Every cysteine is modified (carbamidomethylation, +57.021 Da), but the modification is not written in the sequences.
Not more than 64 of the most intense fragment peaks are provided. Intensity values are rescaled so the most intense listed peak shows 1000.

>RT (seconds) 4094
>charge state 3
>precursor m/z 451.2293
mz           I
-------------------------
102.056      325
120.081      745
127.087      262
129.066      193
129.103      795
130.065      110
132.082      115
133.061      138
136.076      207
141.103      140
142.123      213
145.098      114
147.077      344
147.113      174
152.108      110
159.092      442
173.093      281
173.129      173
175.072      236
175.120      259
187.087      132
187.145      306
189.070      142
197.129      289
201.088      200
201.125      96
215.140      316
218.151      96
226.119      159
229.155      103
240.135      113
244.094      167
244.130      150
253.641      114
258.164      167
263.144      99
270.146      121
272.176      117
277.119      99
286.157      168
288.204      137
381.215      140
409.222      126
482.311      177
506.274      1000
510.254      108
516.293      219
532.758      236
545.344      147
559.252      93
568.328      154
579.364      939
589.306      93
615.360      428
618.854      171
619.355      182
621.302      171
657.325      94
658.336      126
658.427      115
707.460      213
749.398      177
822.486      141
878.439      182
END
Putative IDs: {"SSLWEKDPSFR": 0.99}
Modified residues: none | Elemental formula: C61H90N16O19 | Theoretical neutral mass: 1350.6568 Da | Precursor mass error: +6.8 ppm | Share of listed intensity explained: 31% | Bond coverage: 7 of 10 | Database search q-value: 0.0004 | From protein: Death domain-containing protein (NEMVEDRAFT_v1g237924, A7RFT1) | Residues: 301-311 | Observed mass: 1350.666 Da | Stretches of unproven order: L3-W4, S9-F10
Ions assigned:
imm(E)	102.06
imm(F)	120.08
a2+	147.08
imm(W)	159.09
b2+	175.07
y1+	175.12
y4++	253.64
b3-H2O+	270.15
y3+	409.22
y4+	506.27
internal WEKD	559.25
y9++	589.31
y5+	621.30
y6+	749.40
y7+	878.44

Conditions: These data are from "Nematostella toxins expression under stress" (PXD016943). The material is from Nematostella vectensis. Conditions of this sample: material: whole polyps (3 females pooled); strain: North Carolina population; treatment: control (20 °C, normal conditions). The peptides result from digestion with trypsin. Precursors were fragmented using HCD; instrument: Q Exactive.